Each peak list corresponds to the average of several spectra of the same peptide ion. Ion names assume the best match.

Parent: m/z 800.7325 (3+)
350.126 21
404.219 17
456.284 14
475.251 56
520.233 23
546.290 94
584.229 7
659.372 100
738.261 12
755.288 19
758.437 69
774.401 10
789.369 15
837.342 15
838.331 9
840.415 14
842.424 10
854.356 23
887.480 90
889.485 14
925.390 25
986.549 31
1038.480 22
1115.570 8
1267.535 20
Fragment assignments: b3 = 350.126, y3 = 404.219, y4 = 475.251, y5 = 546.290, b5 = 584.229, y6 = 659.372, b7-NH3 = 738.261, b7 = 755.288, y7 = 758.437, b8 = 854.356, y8 = 887.480, b9 = 925.390, y9 = 986.549, b10 = 1038.480, b13 = 1267.535
Shortlist: {"AYDFSNGVAIGDGFVEVLAATQR": "confident, 99%"}
Modified residues: none
Chemical formula: C107H162N28O35
Theoretical neutral mass: 2399.1757 Da

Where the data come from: Species of origin: Zea mays. Fragment ions were generated by CID.